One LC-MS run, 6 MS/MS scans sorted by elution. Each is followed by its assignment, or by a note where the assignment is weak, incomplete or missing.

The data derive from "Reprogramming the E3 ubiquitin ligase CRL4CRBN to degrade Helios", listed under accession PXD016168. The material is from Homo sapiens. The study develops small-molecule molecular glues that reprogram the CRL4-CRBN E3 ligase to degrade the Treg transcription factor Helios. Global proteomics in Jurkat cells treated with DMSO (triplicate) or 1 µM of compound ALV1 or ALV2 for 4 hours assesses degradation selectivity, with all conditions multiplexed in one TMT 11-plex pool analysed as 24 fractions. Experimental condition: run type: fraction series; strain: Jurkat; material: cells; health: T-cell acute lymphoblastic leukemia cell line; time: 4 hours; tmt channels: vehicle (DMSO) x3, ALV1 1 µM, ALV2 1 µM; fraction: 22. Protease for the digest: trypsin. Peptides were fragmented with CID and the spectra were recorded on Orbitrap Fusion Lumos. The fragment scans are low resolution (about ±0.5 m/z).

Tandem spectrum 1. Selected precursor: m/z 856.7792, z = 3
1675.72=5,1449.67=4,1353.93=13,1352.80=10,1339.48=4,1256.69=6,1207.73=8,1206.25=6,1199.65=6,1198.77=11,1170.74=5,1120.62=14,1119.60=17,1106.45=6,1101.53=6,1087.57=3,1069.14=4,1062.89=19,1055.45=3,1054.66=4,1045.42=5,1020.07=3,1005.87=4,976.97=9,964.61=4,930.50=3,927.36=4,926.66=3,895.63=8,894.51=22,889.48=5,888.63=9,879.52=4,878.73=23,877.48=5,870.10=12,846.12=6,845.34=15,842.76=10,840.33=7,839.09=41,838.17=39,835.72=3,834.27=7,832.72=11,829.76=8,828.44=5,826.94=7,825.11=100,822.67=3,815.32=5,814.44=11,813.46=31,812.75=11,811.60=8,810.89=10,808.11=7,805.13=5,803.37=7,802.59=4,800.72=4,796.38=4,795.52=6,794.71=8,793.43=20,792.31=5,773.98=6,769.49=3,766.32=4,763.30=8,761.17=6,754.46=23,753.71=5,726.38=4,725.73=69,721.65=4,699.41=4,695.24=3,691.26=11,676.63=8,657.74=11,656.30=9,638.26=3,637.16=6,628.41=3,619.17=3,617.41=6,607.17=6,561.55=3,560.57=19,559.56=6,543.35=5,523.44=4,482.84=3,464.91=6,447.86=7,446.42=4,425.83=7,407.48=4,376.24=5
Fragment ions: 376.24: y1, 560.57: b9++, 617.41: y4, 656.30: b4, 657.74: b11++, 699.41: y5-NH3, 725.73: y13++, 793.43: b5, 812.75: b15-H2O++ or b15-NH3++, 813.46: y6, 814.44: y6 isotope, 838.17: y16++, 877.48: b6-NH3, 878.73: b16++, 888.63: y17++, 894.51: b6, 895.63: b6 isotope, 976.97: b18++, 1020.07: b19++, 1062.89: y20++, 1119.60: b9, 1120.62: b9 isotope, 1198.77: y10, 1352.80: y12
Match: [+229.1629]-SQPNHTPAGPPGPSSNPVSN[-17.0265]GK[+229.1629]
Match confidence: 70%

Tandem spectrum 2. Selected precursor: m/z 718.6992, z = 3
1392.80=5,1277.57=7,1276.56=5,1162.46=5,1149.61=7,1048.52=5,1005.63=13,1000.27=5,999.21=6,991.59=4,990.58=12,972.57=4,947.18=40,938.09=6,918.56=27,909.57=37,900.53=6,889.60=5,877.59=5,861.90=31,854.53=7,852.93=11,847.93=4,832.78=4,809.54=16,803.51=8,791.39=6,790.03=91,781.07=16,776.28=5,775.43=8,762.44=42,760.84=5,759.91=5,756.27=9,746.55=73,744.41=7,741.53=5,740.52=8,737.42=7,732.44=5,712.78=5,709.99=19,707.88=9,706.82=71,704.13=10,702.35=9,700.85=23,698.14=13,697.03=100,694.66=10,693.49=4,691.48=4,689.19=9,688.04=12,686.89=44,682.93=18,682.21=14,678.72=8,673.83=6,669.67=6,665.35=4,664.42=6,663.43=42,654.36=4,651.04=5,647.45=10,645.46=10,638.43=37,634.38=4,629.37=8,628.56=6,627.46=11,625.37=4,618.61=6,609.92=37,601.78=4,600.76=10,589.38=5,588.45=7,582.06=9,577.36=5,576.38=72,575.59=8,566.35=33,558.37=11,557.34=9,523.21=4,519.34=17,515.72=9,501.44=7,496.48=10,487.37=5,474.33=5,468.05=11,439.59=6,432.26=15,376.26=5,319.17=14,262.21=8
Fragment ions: 262.21: y2, 319.17: y3, 432.26: y4, 487.37: b3, 519.34: y5, 558.37: y6-H2O, 566.35: b11-H2O++, 576.38: y6, 577.36: y6 isotope, 588.45: b4, 609.92: b12-H2O++, 638.43: b13-H2O++, 645.46: y7-H2O, 647.45: b13++ or a5, 663.43: y7, 664.42: y7 isotope, 697.03: b14++, 732.44: b6, 737.42: b15-H2O++, 740.52: y17++, 744.41: y8-H2O, 746.55: b15++, 762.44: y8, 781.07: b16-H2O++, 790.03: b16++, 803.51: b7, 809.54: b17-H2O++, 852.93: b18-H2O++, 861.90: b18++, 900.53: y10-H2O, 909.57: b19-H2O++, 918.56: y10, 947.18: b20++, 990.58: b21++, 1005.63: y11, 1048.52: b10, 1149.61: b11, 1392.80: b14
Match: [+229.1629]-S[+27.9949]AATSGAGSTTSGVVSGSLGSR
Match confidence: 45%
Other candidates: [+229.1629]-SAATSGAGS[+27.9949]TTSGVVSGSLGSR [25%]; [+229.1629]-SAAT[+27.9949]SGAGSTTSGVVSGSLGSR [5%]
Too few site-determining ions to place the modification firmly.

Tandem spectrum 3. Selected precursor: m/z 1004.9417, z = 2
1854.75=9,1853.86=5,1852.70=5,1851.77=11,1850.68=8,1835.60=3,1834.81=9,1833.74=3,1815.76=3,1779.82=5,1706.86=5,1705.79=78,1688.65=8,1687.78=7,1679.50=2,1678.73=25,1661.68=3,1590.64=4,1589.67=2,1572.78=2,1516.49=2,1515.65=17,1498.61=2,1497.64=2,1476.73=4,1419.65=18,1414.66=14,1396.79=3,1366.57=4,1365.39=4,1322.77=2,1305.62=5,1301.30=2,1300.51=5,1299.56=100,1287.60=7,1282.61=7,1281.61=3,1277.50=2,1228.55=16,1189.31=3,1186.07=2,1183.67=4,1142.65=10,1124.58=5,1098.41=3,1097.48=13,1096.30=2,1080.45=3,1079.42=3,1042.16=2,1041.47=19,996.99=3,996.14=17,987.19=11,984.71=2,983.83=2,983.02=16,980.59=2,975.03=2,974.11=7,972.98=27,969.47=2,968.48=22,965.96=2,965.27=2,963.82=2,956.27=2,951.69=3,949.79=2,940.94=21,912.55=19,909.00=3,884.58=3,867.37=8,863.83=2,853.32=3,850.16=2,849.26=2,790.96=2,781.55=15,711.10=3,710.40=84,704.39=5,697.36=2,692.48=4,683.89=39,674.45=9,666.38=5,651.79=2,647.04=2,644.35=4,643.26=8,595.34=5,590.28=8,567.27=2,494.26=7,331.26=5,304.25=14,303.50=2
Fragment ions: 304.25: y2, 331.26: b1, 494.26: b2, 590.28: y5, 595.34: b3, 692.48: b4-H2O, 704.39: y6, 710.40: b4, 781.55: b5, 867.37: y7, 884.58: a6, 912.55: b6, 968.48: y8, 969.47: y8 isotope, 996.14: parent-H2O++, 1041.47: b7, 1079.42: y9-H2O, 1097.48: y9, 1098.41: y9 isotope, 1124.58: b8-H2O, 1142.65: b8, 1228.55: y10, 1281.61: y11-H2O, 1282.61: y11-NH3, 1287.60: b9-H2O, 1299.56: y11, 1300.51: y11 isotope, 1305.62: b9, 1414.66: y12, 1419.65: b10, 1476.73: b11, 1497.64: y13-H2O, 1515.65: y13, 1516.49: y13 isotope, 1572.78: b12-H2O, 1590.64: b12, 1661.68: y14-NH3, 1678.73: y14, 1687.78: b13-H2O, 1705.79: b13, 1706.86: b13 isotope, 1834.81: b14
Match: [+229.1629]-TYTDAMQ[+0.9840]TYNGNDER
Match confidence: 99%
Calculated mass: 2007.8683 Da
Organism: Homo sapiens

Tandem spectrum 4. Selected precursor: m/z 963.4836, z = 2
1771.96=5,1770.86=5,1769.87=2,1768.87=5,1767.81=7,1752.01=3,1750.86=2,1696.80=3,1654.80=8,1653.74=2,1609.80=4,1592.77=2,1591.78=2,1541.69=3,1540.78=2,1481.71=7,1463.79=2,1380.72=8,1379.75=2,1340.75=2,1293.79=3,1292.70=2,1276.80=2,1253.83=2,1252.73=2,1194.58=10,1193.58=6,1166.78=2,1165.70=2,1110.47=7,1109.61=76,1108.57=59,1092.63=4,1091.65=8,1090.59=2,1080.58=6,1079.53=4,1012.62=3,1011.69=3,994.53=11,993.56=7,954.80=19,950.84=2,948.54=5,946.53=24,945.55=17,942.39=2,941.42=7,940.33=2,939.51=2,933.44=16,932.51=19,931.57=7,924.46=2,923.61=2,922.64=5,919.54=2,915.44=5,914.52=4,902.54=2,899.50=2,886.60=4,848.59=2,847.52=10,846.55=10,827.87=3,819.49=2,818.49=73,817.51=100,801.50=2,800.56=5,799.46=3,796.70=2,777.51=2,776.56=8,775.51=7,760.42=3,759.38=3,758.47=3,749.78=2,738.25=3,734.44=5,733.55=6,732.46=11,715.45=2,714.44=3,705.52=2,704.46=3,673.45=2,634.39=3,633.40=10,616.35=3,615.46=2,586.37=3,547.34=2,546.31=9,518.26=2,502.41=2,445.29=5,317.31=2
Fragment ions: 445.29: b2, 546.31: b3, 547.34: b3 isotope, 586.37: y5, 616.35: b4-NH3, 633.40: b4, 634.39: b4 isotope, 673.45: y6, 704.46: a5, 714.44: b5-H2O, 732.46: b5, 733.55: b5 isotope, 760.42: y7, 799.46: y8-H2O, 817.51: y8, 846.55: b6, 914.52: y9-H2O, 915.44: y9-NH3, 932.51: y9, 954.80: parent-NH3++, 993.56: b7, 1079.53: y10, 1080.58: a8, 1090.59: b8-H2O, 1091.65: b8-NH3, 1092.63: b8-NH3 isotope, 1108.57: b8, 1193.58: y11, 1292.70: y12, 1540.78: b13, 1750.86: b15
Match: [+229.1629]-SQTSVNFN[+0.9840]GSSSNIPR isolated at M+1
Match confidence: 90%
Calculated mass: 1923.9489 Da
Organism: Homo sapiens

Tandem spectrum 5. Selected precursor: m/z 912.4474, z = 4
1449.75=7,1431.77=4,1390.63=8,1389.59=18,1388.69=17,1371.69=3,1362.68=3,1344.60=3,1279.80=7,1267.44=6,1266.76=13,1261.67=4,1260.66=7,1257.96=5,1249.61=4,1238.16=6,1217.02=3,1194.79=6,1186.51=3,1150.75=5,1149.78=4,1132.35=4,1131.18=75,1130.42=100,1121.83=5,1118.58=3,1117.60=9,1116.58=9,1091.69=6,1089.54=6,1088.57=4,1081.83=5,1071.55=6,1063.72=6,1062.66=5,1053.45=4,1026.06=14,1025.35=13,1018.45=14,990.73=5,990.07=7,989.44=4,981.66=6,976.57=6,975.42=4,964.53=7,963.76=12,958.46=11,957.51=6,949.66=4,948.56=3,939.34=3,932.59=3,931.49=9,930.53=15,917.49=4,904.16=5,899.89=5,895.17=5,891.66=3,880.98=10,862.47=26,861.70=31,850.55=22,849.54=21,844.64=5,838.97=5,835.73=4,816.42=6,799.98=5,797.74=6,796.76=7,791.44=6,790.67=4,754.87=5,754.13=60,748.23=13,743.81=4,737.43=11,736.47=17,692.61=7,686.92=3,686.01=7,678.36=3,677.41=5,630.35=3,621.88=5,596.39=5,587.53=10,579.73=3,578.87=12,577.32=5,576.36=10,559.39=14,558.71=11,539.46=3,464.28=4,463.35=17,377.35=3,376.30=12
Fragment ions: 376.30: y1, 377.35: y1 isotope, 539.46: y2, 587.53: b8++, 596.39: y3, 754.13: y19+++, 816.42: b5, 861.70: y14++, 930.53: y6 or b6, 963.76: b15++, 1025.35: y17++, 1116.58: b7, 1130.42: y19++, 1260.66: b9, 1261.67: b9 isotope, 1371.69: b10-NH3, 1388.69: b10
Match: [+229.1629]-QTNN[+0.9840]QNWGSQPIAQQPLQGGDHSGNYGYK[+229.1629]
Match confidence: 30%
Other candidates: [+229.1629]-QTN[+0.9840]NQNWGSQPIAQQPLQGGDHSGNYGYK[+229.1629] [30%]; [+229.1629]-QTNNQ[+0.9840]NWGSQPIAQQPLQGGDHSGNYGYK[+229.1629] [20%]; [+229.1629]-Q[+0.9840]TNNQNWGSQPIAQQPLQGGDHSGNYGYK[+229.1629] [10%]
Too few site-determining ions to place the modification firmly.
Organism: Homo sapiens

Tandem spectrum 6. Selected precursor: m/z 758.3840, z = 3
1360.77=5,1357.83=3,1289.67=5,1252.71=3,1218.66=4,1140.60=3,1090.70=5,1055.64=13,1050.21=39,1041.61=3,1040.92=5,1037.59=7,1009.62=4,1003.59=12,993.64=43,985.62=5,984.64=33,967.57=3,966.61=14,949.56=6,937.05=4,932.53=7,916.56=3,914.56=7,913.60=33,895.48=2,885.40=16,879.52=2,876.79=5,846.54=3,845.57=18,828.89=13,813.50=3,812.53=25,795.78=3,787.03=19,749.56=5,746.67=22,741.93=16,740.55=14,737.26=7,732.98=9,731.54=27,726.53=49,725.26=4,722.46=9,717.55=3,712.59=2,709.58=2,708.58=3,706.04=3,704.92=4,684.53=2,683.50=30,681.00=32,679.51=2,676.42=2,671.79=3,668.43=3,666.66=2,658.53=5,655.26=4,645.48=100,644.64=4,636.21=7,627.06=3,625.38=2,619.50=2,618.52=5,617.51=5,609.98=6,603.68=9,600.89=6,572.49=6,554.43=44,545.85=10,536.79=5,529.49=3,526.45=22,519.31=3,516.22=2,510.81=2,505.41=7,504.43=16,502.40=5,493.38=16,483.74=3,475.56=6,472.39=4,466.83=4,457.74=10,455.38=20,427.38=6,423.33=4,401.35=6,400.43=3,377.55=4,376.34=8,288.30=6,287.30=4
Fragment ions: 288.30: y2, 400.43: b2, 401.35: y3, 545.85: b9++, 645.48: b11++, 681.00: b12++, 683.50: y6, 684.53: y6 isotope, 722.46: b13-H2O++, 731.54: b13++, 787.03: b14-H2O++, 812.53: y7, 813.50: y7 isotope, 845.57: b6, 846.54: b6 isotope, 913.60: y8, 932.53: b7, 966.61: y9-H2O, 984.64: y9, 993.64: b18++, 1003.59: b8, 1050.21: b19++, 1055.64: y10, 1090.70: b9, 1218.66: b10, 1289.67: b11, 1360.77: b12
Match: [+229.1629]-AVEGC[+57.0215]VSASQAATED[-18.0106]GQLLR
Match confidence: 70%
Other candidates: [+229.1629]-AVEGC[+57.0215]VSASQAATE[-18.0106]DGQLLR [10%]; [+229.1629]-AVEGC[+57.0215]VSASQAAT[-18.0106]EDGQLLR [5%]
Too few site-determining ions to place the modification firmly.
Organism: Homo sapiens